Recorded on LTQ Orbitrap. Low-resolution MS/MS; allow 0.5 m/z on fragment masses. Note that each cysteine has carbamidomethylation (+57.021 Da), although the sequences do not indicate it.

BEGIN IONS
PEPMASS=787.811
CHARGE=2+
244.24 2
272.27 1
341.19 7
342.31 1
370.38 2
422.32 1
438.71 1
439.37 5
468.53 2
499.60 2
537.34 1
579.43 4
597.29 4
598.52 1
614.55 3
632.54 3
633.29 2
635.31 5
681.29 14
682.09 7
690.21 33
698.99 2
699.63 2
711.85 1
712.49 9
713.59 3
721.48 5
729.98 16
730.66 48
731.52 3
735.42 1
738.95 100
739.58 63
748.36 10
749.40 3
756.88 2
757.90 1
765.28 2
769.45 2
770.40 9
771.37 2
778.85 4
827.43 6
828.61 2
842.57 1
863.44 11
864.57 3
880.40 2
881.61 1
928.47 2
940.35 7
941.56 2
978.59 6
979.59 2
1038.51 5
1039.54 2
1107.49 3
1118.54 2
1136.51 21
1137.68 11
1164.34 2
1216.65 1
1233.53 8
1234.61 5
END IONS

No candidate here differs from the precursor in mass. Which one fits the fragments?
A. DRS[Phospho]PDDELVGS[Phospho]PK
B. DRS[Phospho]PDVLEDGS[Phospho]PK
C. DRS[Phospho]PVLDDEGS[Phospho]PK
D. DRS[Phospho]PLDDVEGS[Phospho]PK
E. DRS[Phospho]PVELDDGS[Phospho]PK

Candidate C, DRS[Phospho]PVLDDEGS[Phospho]PK.

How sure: 99%
Ions assigned:
b3-98 341.19
y4-98 370.38
b3 439.37
b5-98 537.34
y5 597.29
b5 635.31
y12-98^2 681.29
y6 712.49
y6+i 713.59
y12^2 730.66
precursor-98^2 738.95
b6 748.36
b6+i 749.40
b7-98 765.28
precursor-18^2 778.85
y7 827.43
y7+i 828.61
y8-98 842.57
b7 863.44
b7+i 864.57
b8-98 880.40
y8 940.35
b8 978.59
b8+i 979.59
y10-98 1038.51
b9 1107.49
y10-18 1118.54
y10 1136.51
y10+i 1137.68
b11-98 1233.53
b11-98+i 1234.61